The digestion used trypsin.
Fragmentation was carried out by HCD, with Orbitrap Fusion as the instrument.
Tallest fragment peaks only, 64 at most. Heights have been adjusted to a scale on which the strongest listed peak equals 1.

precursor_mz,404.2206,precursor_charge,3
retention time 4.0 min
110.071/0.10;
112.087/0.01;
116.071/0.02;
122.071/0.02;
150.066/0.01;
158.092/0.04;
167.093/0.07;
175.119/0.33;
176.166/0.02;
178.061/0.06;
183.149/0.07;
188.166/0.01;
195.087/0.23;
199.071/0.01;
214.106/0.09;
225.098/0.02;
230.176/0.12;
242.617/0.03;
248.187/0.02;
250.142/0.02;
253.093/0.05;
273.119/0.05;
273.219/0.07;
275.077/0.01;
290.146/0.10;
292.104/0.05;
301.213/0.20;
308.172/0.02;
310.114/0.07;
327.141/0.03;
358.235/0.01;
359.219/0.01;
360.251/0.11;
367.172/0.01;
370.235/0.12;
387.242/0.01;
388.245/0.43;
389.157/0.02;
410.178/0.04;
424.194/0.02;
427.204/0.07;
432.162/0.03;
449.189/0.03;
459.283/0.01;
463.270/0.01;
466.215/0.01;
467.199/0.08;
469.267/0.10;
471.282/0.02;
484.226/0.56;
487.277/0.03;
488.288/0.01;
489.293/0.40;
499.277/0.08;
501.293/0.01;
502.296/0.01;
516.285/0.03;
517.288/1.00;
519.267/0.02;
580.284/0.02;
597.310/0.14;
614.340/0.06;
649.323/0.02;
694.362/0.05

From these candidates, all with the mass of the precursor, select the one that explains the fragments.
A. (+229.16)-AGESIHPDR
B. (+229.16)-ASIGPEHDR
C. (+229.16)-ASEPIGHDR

(+229.16)-ASEPIGHDR, listed as C. Matched b and y fragment ions: 5 for A, 5 for B and 9 for C.

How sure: 99%
Ions assigned:
m/z 175.119: y1
m/z 290.146: y2
m/z 427.204: y3
m/z 214.106: y3(2+)
m/z 484.226: y4
m/z 242.617: y4(2+)
m/z 597.310: y5
m/z 694.362: y6
m/z 614.340: b4
m/z 158.092: y1-NH3
m/z 273.119: y2-NH3
m/z 410.178: y3-NH3
m/z 466.215: y4-H2O
m/z 467.199: y4-NH3
m/z 580.284: y5-NH3
m/z 167.093: int GH-CO
m/z 195.087: int GH
m/z 225.098: int HD-CO
m/z 253.093: int HD
m/z 308.172: int IGH
m/z 310.114: int GHD
m/z 110.071: immonium H
m/z 112.087: immonium R-NH3